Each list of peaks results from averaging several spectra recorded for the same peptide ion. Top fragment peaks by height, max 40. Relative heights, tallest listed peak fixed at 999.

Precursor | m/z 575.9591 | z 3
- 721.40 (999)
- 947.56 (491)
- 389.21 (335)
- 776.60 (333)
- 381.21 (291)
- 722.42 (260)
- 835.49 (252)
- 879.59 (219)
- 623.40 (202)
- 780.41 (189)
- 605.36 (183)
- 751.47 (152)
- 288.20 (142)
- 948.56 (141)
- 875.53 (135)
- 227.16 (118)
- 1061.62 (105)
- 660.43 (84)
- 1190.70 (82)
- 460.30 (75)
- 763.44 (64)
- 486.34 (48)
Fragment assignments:
  721.40 y5
  947.56 y7
  776.60 y12-H2O++
  381.21 b7-H2O++
  722.42 y5 iso1
  948.56 y7 iso1
Peptide: GVENHEILLDC(cam)LWK [about even]

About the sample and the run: Sampled organism(s): Zea mays. The spectra were recorded with HCD fragmentation. Fragments were measured at unit resolution, so match them within 0.5 m/z.